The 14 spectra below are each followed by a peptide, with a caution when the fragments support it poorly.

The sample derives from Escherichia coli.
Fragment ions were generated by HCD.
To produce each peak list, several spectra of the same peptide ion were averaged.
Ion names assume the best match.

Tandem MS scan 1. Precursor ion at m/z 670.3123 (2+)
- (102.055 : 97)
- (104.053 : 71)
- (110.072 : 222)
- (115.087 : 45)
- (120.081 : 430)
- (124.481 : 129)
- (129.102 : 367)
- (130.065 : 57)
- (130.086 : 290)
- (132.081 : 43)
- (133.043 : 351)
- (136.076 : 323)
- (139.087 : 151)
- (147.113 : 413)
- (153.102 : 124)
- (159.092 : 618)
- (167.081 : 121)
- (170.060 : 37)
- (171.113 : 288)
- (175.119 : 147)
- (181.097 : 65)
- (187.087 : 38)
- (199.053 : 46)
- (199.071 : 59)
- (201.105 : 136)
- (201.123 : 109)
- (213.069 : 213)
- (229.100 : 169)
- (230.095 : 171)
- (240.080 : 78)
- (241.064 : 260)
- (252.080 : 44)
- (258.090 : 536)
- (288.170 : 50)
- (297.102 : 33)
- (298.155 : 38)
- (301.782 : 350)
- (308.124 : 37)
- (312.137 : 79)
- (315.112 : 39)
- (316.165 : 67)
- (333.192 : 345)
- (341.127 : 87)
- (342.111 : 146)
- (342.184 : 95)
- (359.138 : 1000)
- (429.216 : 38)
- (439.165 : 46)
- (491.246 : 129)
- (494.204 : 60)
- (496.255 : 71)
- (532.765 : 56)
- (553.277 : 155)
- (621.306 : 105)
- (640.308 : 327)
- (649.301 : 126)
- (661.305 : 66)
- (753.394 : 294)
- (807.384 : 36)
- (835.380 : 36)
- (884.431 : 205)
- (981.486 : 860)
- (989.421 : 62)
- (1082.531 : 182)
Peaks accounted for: y1 = 147.113 | y2 = 333.192 | y3 = 496.255 | y4 = 553.277 | y5 = 640.308 | y6 = 753.394 | y7 = 884.431 | y8 = 981.486 | y8^2 = 491.246 | y9 = 1082.531 | b2 = 258.090 | b3 = 359.138 | y1-18 = 129.102 | y1-17 = 130.086 | y2-17 = 316.165 | y9-18^2 = 532.765 | b2-18 = 240.080 | b3-18 = 341.127 | b9-18 = 989.421 | a1 = 133.043 | a2 = 230.095 | precursor-18^2 = 661.305 | int(PM-28) = 201.105 | int(LS) = 201.123 | int(PM) = 229.100 | int(SGY) = 308.124 | int(PML) = 342.184 | int(PMLS) = 429.216 | int(SGYW) = 494.204 | int(PMLSGY) = 649.301 | Imm-M = 104.053 | Imm-Y = 136.076 | Imm-W = 159.092
Shortlist:
#1 C[Carbamidomethyl]PTPMLSGYWK	99%

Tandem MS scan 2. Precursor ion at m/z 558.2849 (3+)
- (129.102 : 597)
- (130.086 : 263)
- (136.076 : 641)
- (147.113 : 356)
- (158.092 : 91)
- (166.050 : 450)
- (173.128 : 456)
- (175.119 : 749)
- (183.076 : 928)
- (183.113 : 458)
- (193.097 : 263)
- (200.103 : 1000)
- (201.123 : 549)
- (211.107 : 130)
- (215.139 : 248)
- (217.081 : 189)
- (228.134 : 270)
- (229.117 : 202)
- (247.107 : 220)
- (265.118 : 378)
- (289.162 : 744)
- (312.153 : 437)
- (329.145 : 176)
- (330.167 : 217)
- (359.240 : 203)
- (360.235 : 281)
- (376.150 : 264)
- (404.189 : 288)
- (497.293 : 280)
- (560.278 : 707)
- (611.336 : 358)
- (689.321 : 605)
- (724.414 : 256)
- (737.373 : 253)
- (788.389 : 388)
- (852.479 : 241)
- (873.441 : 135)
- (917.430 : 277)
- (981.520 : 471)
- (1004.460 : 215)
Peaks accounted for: y1 = 147.113 | y3 = 360.235 | y4 = 497.293 | y5 = 611.336 | y6 = 724.414 | y7 = 852.479 | y8 = 981.520 | y12^2 = 737.373 | b2 = 200.103 | b3 = 329.145 | y1-18 = 129.102 | y1-17 = 130.086 | b2-17 = 183.076 | int(TVE-18) = 312.153 | int(TVE) = 330.167 | Imm-Y = 136.076
Shortlist:
#1 AQEYTVEQLNHGRK	99%

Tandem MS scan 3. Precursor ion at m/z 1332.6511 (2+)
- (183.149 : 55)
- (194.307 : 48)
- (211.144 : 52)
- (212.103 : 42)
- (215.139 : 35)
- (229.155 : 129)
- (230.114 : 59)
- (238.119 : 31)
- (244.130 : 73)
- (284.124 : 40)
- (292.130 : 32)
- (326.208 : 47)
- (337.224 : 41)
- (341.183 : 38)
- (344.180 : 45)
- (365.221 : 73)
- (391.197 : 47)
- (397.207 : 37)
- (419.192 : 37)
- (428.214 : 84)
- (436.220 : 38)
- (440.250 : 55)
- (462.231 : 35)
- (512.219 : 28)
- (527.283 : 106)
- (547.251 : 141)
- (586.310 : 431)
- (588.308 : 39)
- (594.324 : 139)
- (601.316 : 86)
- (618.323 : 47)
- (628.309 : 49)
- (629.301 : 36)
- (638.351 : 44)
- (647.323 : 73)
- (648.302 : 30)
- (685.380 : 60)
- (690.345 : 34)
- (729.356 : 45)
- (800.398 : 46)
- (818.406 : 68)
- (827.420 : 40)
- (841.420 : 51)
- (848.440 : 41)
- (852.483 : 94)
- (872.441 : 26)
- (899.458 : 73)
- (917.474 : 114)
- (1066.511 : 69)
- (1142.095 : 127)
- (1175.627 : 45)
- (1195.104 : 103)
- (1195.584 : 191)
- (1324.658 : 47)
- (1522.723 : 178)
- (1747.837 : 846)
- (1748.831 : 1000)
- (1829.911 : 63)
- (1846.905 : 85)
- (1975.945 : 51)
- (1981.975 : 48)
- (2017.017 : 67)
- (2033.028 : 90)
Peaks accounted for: y4 = 586.310 | y5 = 685.380 | y6 = 848.440 | y8 = 1066.511 | y12 = 1522.723 | y14 = 1747.837 | y15 = 1846.905 | b6 = 527.283 | b7 = 690.345 | b8 = 818.406 | b9 = 917.474 | b8-18 = 800.398 | b9-18 = 899.458 | int(YQV) = 391.197 | int(PGTY) = 419.192 | int(PGTYQ) = 547.251 | y14 13C = 1748.831
Shortlist:
#1 AVTPGTYQVPQPMVESMYVPQWR	90%

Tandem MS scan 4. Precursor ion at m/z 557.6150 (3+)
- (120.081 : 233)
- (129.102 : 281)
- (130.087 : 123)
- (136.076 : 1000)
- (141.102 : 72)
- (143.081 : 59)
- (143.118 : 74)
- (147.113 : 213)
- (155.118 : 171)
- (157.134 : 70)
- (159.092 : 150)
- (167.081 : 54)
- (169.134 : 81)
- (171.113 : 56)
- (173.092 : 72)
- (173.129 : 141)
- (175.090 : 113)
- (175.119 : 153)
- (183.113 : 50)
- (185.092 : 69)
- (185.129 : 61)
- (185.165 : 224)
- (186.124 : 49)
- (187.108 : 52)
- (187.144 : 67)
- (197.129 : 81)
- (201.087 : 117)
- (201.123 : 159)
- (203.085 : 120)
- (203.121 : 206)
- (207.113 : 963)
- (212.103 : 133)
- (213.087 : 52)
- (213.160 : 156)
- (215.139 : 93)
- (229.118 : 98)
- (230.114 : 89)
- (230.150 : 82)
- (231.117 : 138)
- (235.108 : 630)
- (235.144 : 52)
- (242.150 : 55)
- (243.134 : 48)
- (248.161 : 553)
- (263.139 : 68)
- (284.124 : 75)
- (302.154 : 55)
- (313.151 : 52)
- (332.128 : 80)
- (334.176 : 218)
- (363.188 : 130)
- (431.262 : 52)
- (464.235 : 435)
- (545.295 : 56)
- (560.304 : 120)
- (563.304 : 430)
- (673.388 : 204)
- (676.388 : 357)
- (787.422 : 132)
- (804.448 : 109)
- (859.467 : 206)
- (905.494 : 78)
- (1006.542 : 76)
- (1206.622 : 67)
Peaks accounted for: y1 = 147.113 | y2 = 248.161 | y3 = 363.188 | y4 = 464.235 | y5 = 563.304 | y6 = 676.388 | y7 = 804.448 | y8 = 905.494 | y9 = 1006.542 | y11 = 1206.622 | b2 = 235.108 | b3 = 334.176 | y1-18 = 129.102 | y1-17 = 130.087 | y2-18 = 230.150 | y3-18^2 = 173.092 | y5-18 = 545.295 | y7-17 = 787.422 | a2 = 207.113 | int(VT-28) = 173.129 | int(MA-28) = 175.090 | int(VT-18) = 183.113 | int(LV-28) = 185.165 | int(AE) = 201.087 | int(VT) = 201.123 | int(MA) = 203.085 | int(VM-28) = 203.121 | int(TQ-18) = 212.103 | int(LV) = 213.160 | int(TQ) = 230.114 | int(VM) = 231.117 | int(YV-28) = 235.144 | int(QL) = 242.150 | int(YV) = 263.139 | int(VMA) = 302.154 | int(MAE) = 332.128 | Imm-Y = 136.076
Shortlist:
#1 AYVMAETTQLVTDTK	99%

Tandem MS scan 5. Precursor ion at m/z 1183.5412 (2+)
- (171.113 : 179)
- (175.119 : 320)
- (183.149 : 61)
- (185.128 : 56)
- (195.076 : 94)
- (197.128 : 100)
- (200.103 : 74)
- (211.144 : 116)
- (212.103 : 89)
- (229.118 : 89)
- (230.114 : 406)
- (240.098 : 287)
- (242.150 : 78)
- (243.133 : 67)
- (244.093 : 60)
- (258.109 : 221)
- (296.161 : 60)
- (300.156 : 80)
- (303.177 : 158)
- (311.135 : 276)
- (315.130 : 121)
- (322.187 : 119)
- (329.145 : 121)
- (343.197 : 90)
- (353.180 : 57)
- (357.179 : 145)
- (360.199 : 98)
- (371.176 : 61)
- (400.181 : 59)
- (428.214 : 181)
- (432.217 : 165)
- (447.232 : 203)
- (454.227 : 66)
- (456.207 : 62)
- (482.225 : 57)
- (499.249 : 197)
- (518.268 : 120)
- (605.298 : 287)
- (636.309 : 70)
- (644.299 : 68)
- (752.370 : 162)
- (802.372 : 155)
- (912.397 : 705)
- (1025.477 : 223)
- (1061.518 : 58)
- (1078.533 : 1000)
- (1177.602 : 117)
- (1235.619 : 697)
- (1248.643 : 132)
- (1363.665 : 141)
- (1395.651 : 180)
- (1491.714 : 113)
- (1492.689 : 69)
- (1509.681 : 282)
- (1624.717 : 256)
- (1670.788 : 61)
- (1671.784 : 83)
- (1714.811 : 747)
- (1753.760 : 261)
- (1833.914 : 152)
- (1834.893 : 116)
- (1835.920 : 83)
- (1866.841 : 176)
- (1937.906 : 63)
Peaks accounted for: y1 = 175.119 | y3 = 303.177 | y4 = 360.199 | y5 = 447.232 | y6 = 518.268 | y7 = 605.298 | y8 = 752.370 | y9 = 912.397 | y10 = 1025.477 | y12 = 1235.619 | y13 = 1395.651 | y14 = 1509.681 | y15 = 1624.717 | y16 = 1753.760 | y17 = 1866.841 | b2 = 171.113 | b3 = 300.156 | b5-18 = 482.225 | int(PL-28) = 183.149 | int(AL) = 185.128 | int(PL) = 211.144 | int(VE) = 229.118 | int(LE) = 243.133 | int(C[Carbamidomethyl]PL) = 371.176
Shortlist:
#1 AVEQ[Deamidated]ALEDNC[Carbamidomethyl]PLIC[Carbamidomethyl]FSASGGAR	65%
#2 AVEQALEDN[Deamidated]C[Carbamidomethyl]PLIC[Carbamidomethyl]FSASGGAR	30%

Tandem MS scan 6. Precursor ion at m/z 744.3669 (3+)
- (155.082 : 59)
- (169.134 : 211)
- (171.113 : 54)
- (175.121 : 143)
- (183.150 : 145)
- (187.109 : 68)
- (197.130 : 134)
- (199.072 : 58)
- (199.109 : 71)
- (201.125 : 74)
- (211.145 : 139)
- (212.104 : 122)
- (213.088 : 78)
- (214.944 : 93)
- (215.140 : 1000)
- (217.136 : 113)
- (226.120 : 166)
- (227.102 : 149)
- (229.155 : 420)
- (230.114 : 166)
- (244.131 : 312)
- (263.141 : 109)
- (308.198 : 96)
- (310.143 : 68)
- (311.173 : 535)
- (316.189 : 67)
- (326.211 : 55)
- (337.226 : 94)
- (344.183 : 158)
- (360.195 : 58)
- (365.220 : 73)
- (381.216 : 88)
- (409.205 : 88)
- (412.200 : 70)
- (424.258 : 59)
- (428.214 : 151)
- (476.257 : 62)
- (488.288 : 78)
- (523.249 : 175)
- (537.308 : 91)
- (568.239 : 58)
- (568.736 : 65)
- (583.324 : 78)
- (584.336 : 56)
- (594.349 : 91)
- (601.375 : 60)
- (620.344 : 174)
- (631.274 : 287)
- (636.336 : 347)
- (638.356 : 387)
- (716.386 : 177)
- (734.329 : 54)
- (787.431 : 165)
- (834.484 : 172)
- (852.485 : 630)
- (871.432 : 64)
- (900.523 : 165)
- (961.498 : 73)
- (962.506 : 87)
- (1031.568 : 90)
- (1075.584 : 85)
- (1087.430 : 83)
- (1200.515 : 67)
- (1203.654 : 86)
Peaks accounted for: y1 = 175.121 | y4 = 488.288 | y5 = 601.375 | y6 = 716.386 | y7 = 787.431 | y8 = 900.523 | y9 = 1031.568 | b2 = 171.113 | b11 = 1087.430 | b12 = 1200.515 | y5-17 = 584.336
Shortlist:
#1 AVEENTGADAELMLADIIEAR	90%

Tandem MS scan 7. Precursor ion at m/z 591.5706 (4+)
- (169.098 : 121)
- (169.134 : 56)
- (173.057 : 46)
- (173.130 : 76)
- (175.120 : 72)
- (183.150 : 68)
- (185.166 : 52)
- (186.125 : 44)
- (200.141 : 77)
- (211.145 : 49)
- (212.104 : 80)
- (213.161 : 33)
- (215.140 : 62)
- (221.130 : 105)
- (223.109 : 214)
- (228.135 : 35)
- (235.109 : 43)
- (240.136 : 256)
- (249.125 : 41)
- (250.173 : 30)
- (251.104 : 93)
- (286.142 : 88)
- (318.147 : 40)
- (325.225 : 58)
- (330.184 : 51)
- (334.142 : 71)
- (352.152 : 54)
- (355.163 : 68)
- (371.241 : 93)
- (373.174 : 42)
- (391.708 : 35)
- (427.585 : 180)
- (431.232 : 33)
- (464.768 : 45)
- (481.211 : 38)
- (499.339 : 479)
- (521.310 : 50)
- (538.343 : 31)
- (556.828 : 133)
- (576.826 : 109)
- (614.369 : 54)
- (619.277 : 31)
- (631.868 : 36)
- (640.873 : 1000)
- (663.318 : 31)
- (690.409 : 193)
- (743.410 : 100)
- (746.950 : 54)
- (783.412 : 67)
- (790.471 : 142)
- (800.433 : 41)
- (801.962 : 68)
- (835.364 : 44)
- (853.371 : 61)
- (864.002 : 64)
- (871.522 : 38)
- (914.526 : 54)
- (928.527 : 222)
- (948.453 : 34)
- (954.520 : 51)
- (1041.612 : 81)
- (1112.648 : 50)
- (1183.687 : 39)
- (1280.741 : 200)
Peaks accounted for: y4 = 499.339 | y4^2 = 250.173 | y5 = 614.369 | y6 = 743.410 | y8 = 928.527 | y8^2 = 464.768 | y9 = 1041.612 | y9^2 = 521.310 | y10 = 1112.648 | y10^2 = 556.828 | y11 = 1183.687 | y12 = 1280.741 | y12^2 = 640.873 | y12^3 = 427.585 | y13^2 = 690.409 | y14^2 = 746.950 | y15^2 = 790.471 | y16^2 = 864.002 | y17^2 = 914.526 | b2 = 173.057 | b3 = 286.142 | b4 = 373.174 | y12-18^2 = 631.868 | b4-18 = 355.163 | b6-18 = 619.277 | b8-18 = 853.371 | int(PA) = 169.098 | int(IV-28) = 185.166 | int(GK) = 186.125 | int(IV) = 213.161 | int(TF-28) = 221.130 | int(SY-28) = 223.109 | int(FS) = 235.109 | int(PAA) = 240.136 | int(TF) = 249.125 | int(SY) = 251.104 | int(SYT-18) = 334.142 | int(SYT) = 352.152 | int(PAALGK) = 538.343
Shortlist:
#1 DGISYTFSIVPAALGKEDPVRK	99%

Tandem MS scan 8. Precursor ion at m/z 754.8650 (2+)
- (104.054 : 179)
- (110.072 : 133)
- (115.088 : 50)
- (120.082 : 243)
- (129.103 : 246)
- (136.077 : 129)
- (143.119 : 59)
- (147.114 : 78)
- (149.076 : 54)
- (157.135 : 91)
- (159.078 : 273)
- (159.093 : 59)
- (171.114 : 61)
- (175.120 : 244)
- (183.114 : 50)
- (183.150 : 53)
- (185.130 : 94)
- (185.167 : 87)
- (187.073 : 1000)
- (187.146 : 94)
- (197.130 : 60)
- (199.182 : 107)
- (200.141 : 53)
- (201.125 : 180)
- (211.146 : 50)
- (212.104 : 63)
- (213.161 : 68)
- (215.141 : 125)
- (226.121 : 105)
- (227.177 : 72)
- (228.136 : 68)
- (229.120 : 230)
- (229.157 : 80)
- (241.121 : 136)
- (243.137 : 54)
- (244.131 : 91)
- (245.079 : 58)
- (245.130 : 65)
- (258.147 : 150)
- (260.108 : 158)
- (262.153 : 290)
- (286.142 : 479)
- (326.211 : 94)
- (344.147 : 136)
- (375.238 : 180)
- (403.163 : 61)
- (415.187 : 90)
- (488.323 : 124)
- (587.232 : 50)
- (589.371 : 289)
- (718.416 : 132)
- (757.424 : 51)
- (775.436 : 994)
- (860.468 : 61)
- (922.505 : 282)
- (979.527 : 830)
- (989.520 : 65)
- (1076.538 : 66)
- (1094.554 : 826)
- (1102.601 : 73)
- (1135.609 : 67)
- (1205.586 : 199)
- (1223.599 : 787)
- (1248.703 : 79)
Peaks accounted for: y1 = 175.120 | y2 = 262.153 | y3 = 375.238 | y4 = 488.323 | y5 = 589.371 | y6 = 718.416 | y7 = 775.436 | y8 = 922.505 | y9 = 979.527 | y10 = 1094.554 | y11 = 1223.599 | b2 = 187.073 | b3 = 286.142 | b4 = 415.187 | b6 = 587.232 | y7-18 = 757.424 | y10-18 = 1076.538 | y11-18 = 1205.586 | a2 = 159.078 | a3 = 258.147 | int(AV-28) = 143.119 | int(AV) = 171.114 | int(LS-18) = 183.114 | int(TL-28) = 187.146 | int(TL-18) = 197.130 | int(LL-28) = 199.182 | int(LS) = 201.125 | int(TL) = 215.141 | int(LL) = 227.177 | int(VE) = 229.120 | int(ED) = 245.079 | int(VED) = 344.147 | Imm-F = 120.082
Shortlist:
#1 DAVEDGFGETLLSR	99%

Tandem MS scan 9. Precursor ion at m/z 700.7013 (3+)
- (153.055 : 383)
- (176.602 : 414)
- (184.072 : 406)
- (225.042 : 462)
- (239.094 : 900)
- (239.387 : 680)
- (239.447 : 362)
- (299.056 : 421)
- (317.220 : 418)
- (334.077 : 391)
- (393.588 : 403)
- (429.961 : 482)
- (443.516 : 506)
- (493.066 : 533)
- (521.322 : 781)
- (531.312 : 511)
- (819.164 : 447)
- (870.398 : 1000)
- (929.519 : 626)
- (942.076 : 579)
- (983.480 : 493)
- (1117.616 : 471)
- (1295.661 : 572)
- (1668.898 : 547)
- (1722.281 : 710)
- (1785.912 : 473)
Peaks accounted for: y3 = 317.220 | y5 = 531.312 | y9 = 929.519 | y11 = 1117.616 | b7 = 870.398 | b8 = 983.480 | b15 = 1668.898 | b2-18 = 239.094
Shortlist:
#1 C[Pyro-carbamidomethyl]INKLEEITSGDLIVDGLK	90%

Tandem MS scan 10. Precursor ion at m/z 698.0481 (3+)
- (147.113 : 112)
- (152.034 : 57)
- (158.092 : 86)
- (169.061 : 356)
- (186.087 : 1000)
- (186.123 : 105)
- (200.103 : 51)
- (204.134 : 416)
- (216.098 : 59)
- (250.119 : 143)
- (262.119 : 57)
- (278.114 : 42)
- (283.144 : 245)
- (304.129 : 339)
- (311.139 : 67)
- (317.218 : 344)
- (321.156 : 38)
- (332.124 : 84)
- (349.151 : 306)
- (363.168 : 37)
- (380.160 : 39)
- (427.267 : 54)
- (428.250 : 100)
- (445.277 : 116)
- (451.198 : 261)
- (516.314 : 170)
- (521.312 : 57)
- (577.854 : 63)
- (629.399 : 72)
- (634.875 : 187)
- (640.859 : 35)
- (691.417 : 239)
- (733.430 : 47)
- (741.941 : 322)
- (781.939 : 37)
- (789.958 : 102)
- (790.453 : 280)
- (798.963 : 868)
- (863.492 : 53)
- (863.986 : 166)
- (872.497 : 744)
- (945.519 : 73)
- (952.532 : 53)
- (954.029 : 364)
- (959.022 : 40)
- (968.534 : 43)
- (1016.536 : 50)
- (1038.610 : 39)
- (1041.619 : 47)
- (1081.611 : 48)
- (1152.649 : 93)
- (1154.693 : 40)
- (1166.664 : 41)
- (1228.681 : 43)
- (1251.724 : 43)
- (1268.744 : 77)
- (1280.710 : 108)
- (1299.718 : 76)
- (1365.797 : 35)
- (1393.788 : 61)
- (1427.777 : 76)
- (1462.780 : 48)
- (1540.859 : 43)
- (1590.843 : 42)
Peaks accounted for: y1 = 147.113 | y2 = 204.134 | y3 = 317.218 | y4 = 445.277 | y5 = 516.314 | y6 = 629.399 | y9 = 1041.619 | y9^2 = 521.312 | y10 = 1154.693 | y10^2 = 577.854 | y11 = 1268.744 | y11^2 = 634.875 | y12^2 = 691.417 | y13^2 = 741.941 | y14^2 = 798.963 | y15^2 = 872.497 | y16^2 = 954.029 | b2 = 186.087 | b3 = 349.151 | y2-18 = 186.123 | y4-18 = 427.267 | y4-17 = 428.250 | y11-17 = 1251.724 | y13-17^2 = 733.430 | y14-18^2 = 789.958 | y14-17^2 = 790.453 | y15-18^2 = 863.492 | y15-17^2 = 863.986 | y16-17^2 = 945.519 | b2-17 = 169.061 | b3-17 = 332.124 | a2 = 158.092 | a3 = 321.156 | int(AQ) = 200.103 | int(NT) = 216.098 | int(NY-28) = 250.119 | int(FN) = 262.119 | int(NY) = 278.114 | int(YF-28) = 283.144 | int(YF) = 311.139 | int(FNT) = 363.168
Shortlist:
#1 ANYFNTLNLRQQLAQLGK	99%

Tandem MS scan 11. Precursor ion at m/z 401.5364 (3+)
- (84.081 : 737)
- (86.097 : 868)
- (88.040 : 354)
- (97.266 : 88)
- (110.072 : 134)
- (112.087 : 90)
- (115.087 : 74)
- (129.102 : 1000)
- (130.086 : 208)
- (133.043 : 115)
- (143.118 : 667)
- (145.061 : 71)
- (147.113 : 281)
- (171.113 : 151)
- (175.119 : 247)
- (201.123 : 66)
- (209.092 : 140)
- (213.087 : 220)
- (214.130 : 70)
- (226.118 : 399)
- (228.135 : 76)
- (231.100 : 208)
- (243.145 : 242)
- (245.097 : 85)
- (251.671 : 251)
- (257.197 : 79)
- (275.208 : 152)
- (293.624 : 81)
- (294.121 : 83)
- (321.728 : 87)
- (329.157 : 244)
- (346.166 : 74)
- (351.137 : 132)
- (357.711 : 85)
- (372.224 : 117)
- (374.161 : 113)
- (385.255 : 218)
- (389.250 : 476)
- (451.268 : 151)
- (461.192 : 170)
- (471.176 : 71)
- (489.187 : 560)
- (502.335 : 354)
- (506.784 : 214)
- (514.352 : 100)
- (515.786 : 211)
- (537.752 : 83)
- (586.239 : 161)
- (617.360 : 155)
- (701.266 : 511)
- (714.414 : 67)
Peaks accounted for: y1 = 147.113 | y2 = 275.208 | y3 = 389.250 | y4 = 502.335 | y4^2 = 251.671 | y5 = 617.360 | y6 = 714.414 | y6^2 = 357.711 | b3 = 329.157 | b4 = 489.187 | b4^2 = 245.097 | b5 = 586.239 | b5^2 = 293.624 | b6 = 701.266 | b6^2 = 351.137 | y1-18 = 129.102 | y1-17 = 130.086 | y2-18 = 257.197 | y3-17 = 372.224 | b4-18 = 471.176 | a1 = 88.040 | a2 = 145.061 | a4 = 461.192 | int(PD) = 213.087 | int(GR) = 214.130 | int(IN) = 228.135 | int(NK) = 243.145 | int(GRC[Carbamidomethyl]) = 374.161 | Imm-K-17 = 84.081 | Imm-L/I = 86.097 | Imm-R-17 = 112.087 | Imm-C(cam) = 133.043
Shortlist:
#1 DGRC[Carbamidomethyl]PDINKK	99%

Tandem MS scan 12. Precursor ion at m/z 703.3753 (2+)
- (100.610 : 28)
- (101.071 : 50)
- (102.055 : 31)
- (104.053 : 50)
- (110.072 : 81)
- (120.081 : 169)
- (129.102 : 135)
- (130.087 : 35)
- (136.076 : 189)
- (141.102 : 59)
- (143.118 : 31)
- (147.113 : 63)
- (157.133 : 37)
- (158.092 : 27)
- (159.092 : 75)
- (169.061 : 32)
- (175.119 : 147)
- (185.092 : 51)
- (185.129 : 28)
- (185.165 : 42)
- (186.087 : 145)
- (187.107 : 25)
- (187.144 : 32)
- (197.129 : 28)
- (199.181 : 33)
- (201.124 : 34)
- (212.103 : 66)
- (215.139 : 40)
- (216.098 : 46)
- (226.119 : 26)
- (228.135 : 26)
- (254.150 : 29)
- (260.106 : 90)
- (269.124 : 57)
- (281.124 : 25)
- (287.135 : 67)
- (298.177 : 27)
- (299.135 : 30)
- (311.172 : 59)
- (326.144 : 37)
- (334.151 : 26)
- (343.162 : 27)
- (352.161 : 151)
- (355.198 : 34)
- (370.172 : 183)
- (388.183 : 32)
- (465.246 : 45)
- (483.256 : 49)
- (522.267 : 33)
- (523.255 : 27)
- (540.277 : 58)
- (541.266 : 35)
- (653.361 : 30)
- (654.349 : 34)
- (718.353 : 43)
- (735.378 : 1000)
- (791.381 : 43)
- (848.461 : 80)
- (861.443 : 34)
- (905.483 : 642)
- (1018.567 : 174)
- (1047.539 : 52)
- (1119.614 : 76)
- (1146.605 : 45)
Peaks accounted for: y1 = 175.119 | y7 = 735.378 | y8 = 848.461 | y9 = 905.483 | y10 = 1018.567 | y11 = 1119.614 | b2 = 186.087 | b3 = 287.135 | b4 = 388.183 | y7-17 = 718.353 | b2-17 = 169.061 | b3-18 = 269.124 | b4-18 = 370.172 | b5-18 = 483.256 | b6-18 = 540.277 | b6-17 = 541.266 | b7-18 = 653.361 | b7-17 = 654.349 | a2 = 158.092 | int(TI-28) = 187.144 | int(TI-18) = 197.129 | int(TI) = 215.139 | int(NT) = 216.098 | Imm-F = 120.081
Shortlist:
#1 ANTTIGIPGTFSAR	99%

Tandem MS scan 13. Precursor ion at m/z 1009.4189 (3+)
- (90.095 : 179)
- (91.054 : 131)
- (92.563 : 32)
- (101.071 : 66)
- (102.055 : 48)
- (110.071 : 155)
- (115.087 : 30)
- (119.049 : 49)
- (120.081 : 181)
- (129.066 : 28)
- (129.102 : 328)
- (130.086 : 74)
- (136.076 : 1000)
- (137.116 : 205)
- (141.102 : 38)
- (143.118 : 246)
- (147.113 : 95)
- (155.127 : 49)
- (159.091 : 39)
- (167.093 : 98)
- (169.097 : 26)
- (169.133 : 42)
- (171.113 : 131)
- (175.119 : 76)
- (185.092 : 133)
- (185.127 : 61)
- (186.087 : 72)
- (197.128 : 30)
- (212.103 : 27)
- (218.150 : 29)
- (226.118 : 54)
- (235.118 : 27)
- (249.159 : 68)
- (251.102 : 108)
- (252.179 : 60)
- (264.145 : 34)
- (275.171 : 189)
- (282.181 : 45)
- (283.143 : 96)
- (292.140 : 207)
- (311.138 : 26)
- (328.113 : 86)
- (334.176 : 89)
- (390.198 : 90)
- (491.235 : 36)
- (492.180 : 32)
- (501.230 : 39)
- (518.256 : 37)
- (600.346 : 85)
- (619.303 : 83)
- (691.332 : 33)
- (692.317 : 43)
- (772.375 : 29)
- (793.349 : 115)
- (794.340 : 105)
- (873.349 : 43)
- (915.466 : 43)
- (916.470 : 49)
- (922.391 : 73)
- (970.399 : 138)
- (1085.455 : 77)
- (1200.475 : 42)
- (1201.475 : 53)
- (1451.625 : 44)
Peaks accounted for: y1 = 147.113 | y2 = 218.150 | y3 = 275.171 | y4 = 390.198 | y5 = 518.256 | y6 = 619.303 | b2 = 171.113 | b3 = 334.176 | y1-18 = 129.102 | y1-17 = 130.086 | a2 = 143.118 | int(GA) = 129.066 | int(PH) = 235.118 | int(YF-28) = 283.143 | int(YF) = 311.138 | int(DPD) = 328.113 | Imm-Q = 101.071 | Imm-E = 102.055 | Imm-H = 110.071 | Imm-F = 120.081 | Imm-Y = 136.076
Shortlist:
#1 AVYFPHQASN[Deamidated]YDPDYDYEC[Carbamidomethyl]ATQDGAK	85%

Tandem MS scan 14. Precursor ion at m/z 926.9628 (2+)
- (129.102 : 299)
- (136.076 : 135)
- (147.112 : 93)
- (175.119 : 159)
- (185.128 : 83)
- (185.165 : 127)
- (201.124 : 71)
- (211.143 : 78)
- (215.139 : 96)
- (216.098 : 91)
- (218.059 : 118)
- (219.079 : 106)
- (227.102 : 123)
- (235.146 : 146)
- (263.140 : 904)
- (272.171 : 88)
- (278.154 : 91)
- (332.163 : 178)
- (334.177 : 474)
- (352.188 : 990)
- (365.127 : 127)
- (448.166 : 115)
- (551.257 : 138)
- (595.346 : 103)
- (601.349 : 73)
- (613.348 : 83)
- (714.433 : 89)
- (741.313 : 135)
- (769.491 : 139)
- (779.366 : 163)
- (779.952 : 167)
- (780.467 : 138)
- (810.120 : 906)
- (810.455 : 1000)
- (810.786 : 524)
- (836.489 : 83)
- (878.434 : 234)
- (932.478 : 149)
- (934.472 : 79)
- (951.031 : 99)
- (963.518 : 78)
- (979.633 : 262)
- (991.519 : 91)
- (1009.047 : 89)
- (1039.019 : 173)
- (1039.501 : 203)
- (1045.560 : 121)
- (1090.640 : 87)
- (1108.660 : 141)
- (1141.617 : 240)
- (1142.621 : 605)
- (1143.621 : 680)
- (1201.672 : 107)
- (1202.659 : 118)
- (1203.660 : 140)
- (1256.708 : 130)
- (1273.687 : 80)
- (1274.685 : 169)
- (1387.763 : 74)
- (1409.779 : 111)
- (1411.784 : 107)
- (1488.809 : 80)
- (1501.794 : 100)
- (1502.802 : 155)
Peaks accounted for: y1 = 147.112 | y2 = 278.154 | y10 = 1203.660 | y11 = 1274.685 | y12 = 1387.763 | y13 = 1488.809 | b2 = 218.059 | b3 = 365.127 | y1-18 = 129.102 | y5-17 = 601.349 | y6-17 = 714.433 | b4-18 = 448.166
Shortlist:
#1 C[Carbamidomethyl]GFTLAN[Deamidated]EEVINLLMK	70%
#2 C[Carbamidomethyl]GFTLANEEVIN[Deamidated]LLMK	20%